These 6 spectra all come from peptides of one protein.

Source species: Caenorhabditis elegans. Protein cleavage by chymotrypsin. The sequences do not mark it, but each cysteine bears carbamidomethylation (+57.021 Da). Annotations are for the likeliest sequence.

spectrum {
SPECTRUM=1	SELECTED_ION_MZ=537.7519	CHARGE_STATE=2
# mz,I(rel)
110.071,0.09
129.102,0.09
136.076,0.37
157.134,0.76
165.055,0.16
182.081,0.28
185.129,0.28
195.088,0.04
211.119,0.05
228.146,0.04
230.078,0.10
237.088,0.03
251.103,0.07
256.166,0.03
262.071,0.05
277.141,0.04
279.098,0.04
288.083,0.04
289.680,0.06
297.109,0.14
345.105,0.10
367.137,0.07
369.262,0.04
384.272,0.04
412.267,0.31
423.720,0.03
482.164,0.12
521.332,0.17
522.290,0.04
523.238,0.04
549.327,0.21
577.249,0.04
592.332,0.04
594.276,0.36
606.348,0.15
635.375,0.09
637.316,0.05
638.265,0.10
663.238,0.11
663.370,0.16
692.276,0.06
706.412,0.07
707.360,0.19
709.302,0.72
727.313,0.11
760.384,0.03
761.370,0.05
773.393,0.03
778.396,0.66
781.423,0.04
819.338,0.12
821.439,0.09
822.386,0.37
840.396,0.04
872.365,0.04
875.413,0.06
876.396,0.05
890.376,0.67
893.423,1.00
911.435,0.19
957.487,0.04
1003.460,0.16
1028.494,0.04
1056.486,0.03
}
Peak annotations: y1 182.081; y2 297.109; y6 663.238; y7 819.338; y8 890.376; y9 1003.460; b2 185.129; b3 256.166; b4 412.267; b5 549.327; b6 606.348; b7 663.370; b8 778.396; b9 893.423; y2-H2O 279.098; y8-H2O 872.365; b8-H2O 760.384; b8-NH3 761.370; b9-H2O 875.413; b9-NH3 876.396; a2 157.134; a4 384.272; a5 521.332; a7 635.375; internal-HG 195.088; internal-AR 228.146; internal-GGD 230.078; internal-GDD 288.083; internal-GGDD 345.105; internal-HGGD 367.137; imm. H 110.071; imm. Y 136.076
Rank 1: ALARHGGDDY
P(correct): 0.99

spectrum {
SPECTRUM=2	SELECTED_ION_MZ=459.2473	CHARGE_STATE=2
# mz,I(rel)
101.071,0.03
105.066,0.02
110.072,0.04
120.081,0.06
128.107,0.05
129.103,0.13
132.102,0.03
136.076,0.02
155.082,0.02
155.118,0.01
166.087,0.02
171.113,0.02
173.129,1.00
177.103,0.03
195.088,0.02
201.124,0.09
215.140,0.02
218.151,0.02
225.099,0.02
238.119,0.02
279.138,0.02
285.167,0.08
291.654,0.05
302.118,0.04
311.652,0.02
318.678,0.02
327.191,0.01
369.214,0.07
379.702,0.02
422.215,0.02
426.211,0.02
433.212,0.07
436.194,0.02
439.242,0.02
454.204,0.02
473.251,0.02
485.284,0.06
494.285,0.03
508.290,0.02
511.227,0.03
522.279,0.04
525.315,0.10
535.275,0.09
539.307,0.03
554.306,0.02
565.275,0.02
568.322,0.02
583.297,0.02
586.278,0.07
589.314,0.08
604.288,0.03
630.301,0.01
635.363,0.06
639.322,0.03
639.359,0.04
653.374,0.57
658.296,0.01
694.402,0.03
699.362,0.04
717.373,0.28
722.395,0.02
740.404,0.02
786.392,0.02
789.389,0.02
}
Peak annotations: y1 132.102; y2 279.138; y4 433.212; y5 589.314; y6 717.373; b2 201.124; b4 485.284; b6 639.359; b7 786.392; y2-CH4SO 215.140; y4-CH4SO 369.214; y5-CH4SO 525.315; y6-CH4SO 653.374; b7-CH4SO 722.395; a2 173.129; internal-PG 155.082; internal-QR 285.167; internal-PGM[Oxidation] 302.118; internal-QRPG 439.242; imm. Q 101.071
Rank 1: SIQRPGM[Oxidation]L
P(correct): 0.99

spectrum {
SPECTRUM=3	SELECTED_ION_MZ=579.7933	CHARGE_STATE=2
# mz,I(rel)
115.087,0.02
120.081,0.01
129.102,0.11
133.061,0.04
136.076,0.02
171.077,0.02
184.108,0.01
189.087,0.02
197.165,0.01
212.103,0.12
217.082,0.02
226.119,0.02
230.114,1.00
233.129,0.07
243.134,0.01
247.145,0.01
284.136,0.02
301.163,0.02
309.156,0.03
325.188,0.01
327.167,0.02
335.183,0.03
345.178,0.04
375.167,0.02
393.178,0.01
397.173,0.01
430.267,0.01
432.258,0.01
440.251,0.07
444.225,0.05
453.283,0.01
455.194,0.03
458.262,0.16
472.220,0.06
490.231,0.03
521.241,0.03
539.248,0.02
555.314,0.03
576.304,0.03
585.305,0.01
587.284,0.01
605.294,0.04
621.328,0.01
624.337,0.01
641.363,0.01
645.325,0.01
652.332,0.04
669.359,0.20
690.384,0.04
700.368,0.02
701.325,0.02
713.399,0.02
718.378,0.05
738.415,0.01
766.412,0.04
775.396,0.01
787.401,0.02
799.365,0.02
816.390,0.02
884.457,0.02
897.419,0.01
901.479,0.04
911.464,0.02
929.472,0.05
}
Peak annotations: y1 133.061; y2 230.114; y3 393.178; y4 490.231; y6 701.325; b2 217.082; b3 345.178; b4 458.262; b5 555.314; b6 669.359; b6++ 335.183; b7 766.412; b8 929.472; y2-H2O 212.103; y3-H2O 375.167; y4-H2O 472.220; b3-H2O 327.167; b4-H2O 440.251; b6-NH3 652.332; b8-H2O 911.464; a2 189.087; a4 430.267; a6 641.363; a7 738.415; a8 901.479; internal-PNP 309.156; internal-LPN 325.188; internal-KLPN 453.283; imm. Y 136.076
Rank 1: TDKLPNPYPN
P(correct): 0.99

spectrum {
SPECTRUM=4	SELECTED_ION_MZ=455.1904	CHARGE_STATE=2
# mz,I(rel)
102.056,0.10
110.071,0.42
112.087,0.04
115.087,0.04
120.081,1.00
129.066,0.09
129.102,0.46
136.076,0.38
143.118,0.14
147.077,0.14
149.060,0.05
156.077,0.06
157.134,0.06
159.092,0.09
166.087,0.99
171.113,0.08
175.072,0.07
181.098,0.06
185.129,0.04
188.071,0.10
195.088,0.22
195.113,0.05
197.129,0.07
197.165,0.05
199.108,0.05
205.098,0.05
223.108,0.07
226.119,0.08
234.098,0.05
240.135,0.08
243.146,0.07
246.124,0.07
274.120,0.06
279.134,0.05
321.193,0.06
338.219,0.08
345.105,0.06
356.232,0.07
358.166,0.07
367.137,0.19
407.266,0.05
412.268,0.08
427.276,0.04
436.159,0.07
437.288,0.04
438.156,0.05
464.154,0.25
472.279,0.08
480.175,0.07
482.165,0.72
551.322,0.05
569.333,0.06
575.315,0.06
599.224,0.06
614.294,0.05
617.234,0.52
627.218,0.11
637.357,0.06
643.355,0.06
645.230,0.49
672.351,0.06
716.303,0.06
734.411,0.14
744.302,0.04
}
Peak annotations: y1 166.087; b2 195.088; b4 367.137; b5 482.165; b6 645.230; b7 744.302; b3-H2O 234.098; b5-H2O 464.154; b6-H2O 627.218; a6 617.234; a7 716.303; internal-GGDD 345.105; imm. H 110.071; imm. F 120.081; imm. Y 136.076
Rank 1: HGGDDYVF
P(correct): 0.99

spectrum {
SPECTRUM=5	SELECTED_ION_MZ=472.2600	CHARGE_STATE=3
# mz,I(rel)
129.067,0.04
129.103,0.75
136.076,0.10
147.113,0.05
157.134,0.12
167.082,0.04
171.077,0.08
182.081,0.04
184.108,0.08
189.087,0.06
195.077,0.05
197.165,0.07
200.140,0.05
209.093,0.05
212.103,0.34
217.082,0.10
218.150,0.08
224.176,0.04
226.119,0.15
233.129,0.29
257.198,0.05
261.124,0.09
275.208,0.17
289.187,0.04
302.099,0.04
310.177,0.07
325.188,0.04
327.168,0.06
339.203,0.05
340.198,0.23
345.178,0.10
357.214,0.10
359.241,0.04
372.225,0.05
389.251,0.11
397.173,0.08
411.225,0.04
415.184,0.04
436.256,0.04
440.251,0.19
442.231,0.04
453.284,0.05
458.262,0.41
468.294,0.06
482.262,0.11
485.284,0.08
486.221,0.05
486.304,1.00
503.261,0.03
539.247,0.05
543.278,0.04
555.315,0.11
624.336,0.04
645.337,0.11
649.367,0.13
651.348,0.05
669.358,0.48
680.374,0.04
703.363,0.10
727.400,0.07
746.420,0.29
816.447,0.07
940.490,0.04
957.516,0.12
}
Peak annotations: y1 147.113; y2 275.208; y3 389.251; y4 486.304; y5 649.367; y5++ 325.188; y6 746.420; y8 957.516; b2 217.082; b3 345.178; b4 458.262; b5 555.315; b6 669.358; y1-H2O 129.103; y2-H2O 257.198; y3-NH3 372.225; y4-H2O 468.294; y8-NH3 940.490; b3-H2O 327.168; b4-H2O 440.251; b6-H2O 651.348; a2 189.087; internal-PN-CO 184.108; internal-PN 212.103; internal-PY-CO 233.129; internal-PY 261.124; internal-PNK 340.198; internal-DKL 357.214; internal-KLPN 453.284; internal-YPNK 503.261; imm. Y 136.076
Rank 1: TDKLPNPYPNKK
P(correct): 0.99

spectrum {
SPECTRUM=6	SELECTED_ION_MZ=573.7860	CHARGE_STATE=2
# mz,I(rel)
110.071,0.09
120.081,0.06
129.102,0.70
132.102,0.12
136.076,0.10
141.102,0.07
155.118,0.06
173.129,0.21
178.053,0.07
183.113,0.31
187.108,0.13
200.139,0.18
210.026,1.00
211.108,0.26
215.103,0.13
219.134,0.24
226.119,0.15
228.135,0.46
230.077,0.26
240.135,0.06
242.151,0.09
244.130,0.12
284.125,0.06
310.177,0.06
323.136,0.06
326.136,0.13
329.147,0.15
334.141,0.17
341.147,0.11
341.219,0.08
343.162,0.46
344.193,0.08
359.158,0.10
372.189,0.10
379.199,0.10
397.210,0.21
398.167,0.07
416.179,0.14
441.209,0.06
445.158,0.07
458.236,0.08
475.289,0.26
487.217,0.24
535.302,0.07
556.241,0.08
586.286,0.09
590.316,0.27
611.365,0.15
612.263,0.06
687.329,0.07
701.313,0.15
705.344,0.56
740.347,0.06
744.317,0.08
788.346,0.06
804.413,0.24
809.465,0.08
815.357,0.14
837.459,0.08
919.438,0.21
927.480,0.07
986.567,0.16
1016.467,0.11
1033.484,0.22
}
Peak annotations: y1 132.102; y2 219.134; y5 475.289; y6 590.316; y7 705.344; y8 804.413; y9 919.438; y10 1033.484; b2 228.135; b3 343.162; y7-H2O 687.329; b2-NH3 211.108; b3-NH3 326.136; a2 200.139; internal-NDV 329.147; internal-KGAS 344.193; internal-DDK 359.158; internal-DKGA 372.189; internal-DDKG 416.179; internal-DVDD 445.158
Rank 1: INDVDDKGASI
P(correct): 0.99

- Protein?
  Cytochrome c domain-containing protein (cyc-1, Q18853).

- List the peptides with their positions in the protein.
  INDVDDKGASI (107-117), SIQRPGML (116-123), TDKLPNPYPN (124-133), TDKLPNPYPNKK (124-135), ALARHGGDDY (153-162), HGGDDYVF (157-164).

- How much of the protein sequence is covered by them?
  Sequence coverage: 41/285 residues, 14%.